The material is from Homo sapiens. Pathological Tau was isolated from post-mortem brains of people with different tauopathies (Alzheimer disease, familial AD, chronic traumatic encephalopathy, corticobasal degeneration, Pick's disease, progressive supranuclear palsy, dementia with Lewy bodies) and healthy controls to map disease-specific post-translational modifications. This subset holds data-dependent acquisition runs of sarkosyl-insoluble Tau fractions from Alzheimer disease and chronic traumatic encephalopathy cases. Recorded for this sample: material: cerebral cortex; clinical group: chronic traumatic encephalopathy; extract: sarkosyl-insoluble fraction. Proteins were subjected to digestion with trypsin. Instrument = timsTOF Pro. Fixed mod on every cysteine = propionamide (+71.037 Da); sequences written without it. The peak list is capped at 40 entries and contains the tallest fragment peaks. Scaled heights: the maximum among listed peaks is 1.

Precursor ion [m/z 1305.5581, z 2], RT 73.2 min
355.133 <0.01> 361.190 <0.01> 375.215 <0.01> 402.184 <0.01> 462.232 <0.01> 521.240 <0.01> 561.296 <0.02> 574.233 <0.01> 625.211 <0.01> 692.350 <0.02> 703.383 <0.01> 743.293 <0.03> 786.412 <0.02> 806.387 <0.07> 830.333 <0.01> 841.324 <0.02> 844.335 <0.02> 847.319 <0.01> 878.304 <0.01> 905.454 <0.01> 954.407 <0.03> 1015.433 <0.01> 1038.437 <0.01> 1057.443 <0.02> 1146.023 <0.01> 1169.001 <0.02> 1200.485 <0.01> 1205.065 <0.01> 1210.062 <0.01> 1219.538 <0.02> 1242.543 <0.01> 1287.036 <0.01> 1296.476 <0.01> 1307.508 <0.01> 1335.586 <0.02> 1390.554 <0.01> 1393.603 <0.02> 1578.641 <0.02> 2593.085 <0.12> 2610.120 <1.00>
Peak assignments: {"y4": 561.296, "y5 +M": 692.350, "y7 +GG": 806.387, "y8 +V": 905.454, "y12": 1335.586, "y20²⁺": 1169.001, "b3 +VCQ": 402.184, "b6 +EM(+15.99)Y": 841.324, "b7 +L": 954.407, "b11": 1390.554, "b8-NH3": 1038.437, "b9-H2O": 1200.485, "prec": 2610.120}
Rank 1: VCQEM(+15.99)YLTYGDGEEVGGMWVEK, probability 0.90
Chemical formula: C113H168N26O39S3 | Monoisotopic mass: 2609.1124 Da | Mass error: -4.1 ppm | Bonds covered: 10 of 21 | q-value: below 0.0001 | Source protein: Cytoplasmic dynein 1 heavy chain 1 (DYNC1H1, Q14204) | Neutral mass: 2609.102 Da